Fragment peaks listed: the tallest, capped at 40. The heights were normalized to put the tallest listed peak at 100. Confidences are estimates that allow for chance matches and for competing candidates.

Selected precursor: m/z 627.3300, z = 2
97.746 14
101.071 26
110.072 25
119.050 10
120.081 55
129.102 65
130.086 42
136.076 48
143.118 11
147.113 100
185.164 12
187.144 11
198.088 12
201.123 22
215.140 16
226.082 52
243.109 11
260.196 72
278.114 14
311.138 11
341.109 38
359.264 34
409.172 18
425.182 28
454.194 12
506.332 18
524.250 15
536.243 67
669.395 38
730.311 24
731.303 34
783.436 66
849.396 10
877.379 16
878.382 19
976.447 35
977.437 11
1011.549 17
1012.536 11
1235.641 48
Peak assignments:
y1 +K 147.113
y2 +I 260.196
y3 +V 359.264
y4 +F 506.332
y5 +Y 669.395
y6 +N 783.436
y8 +DL 1011.549
b2 +QN 243.109
y1-H2O 129.102
y1-NH3 130.086
b2-NH3 226.082
b3-NH3 341.109
b4-NH3 454.194
b6-H2O 730.311
b6-NH3 731.303
b7-H2O 877.379
b8-H2O 976.447
b8-NH3 977.437
a1 101.071
int NY 278.114
int YF 311.138
int NYF 425.182
int NYFV 524.250
imm F 120.081
imm Y 136.076
Putative peptide: QNDLNYFVIK
Assignment confidence: 99%
Mods: none | Chemical formula: C58H88N14O17 | Calculated mass: 1252.6452 Da | Precursor mass error: +0.2 ppm | Cleavages seen: 7 of 9 | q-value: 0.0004 | Measured neutral mass: 1252.645 Da | Stretches of unproven order: Q1-N2, D3-L4

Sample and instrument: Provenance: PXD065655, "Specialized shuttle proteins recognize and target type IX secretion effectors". Derived from Flavobacterium johnsoniae. Conditions of this sample: strain: CJ1827 (streptomycin-resistant derivative of ATCC 17061); material: cell lysate; medium: Casitone Yeast Extract (CYE); extract: anti-GFP co-immunoprecipitation after DSSO cross-linking. Digestion protease: trypsin. Which instrument? Q Exactive Plus. Multiply charged fragments may be listed at their singly charged m/z, since the data were charge-deconvoluted.